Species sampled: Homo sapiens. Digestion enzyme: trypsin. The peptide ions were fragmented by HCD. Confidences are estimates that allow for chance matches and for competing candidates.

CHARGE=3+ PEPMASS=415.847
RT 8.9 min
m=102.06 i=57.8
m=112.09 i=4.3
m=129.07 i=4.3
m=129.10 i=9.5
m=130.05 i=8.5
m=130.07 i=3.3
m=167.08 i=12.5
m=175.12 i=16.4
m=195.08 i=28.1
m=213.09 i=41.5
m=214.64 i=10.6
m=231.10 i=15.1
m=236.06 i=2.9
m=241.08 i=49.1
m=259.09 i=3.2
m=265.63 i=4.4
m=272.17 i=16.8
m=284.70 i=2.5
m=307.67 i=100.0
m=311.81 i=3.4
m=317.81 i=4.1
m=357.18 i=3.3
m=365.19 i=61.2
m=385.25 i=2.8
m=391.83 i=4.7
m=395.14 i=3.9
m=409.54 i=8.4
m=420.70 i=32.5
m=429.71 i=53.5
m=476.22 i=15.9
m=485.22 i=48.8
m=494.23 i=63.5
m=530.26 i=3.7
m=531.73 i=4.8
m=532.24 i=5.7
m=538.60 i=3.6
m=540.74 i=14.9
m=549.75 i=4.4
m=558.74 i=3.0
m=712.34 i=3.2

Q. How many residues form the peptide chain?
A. It has 10 residues.

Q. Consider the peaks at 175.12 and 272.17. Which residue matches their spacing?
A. The difference is 97.05, which corresponds to proline (P), residue mass 97.05.

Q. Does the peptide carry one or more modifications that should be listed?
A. Modified: yes (deamidation on N5).

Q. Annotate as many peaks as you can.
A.
ion	m/z
y1 +R	175.12
y2 +P	272.17
y3^2 +R	214.64
y5^2 +GE	307.67
y6^2 +N[+0.9840]	365.19
y7^2 +E	429.71
y8^2 +E	494.23
b2 +EE	259.09
y6-17	712.34
y7-18^2	420.70
y8-18^2	485.22
y9-18^2	549.75
b2-18	241.08
a1	102.06
a2	231.10
immonium R-17	112.09

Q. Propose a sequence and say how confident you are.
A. EEEEN[+0.9840]GERPR - 0.90

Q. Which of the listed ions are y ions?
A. y1, y2, y3, y5, y6, y7 and y8.

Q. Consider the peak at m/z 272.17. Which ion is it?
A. Peak m/z 272.17 -> y2: the last 2 residues (PR), charge 1+.

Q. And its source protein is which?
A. PHD finger protein 14 (PHF14, O94880), residues 103 to 112.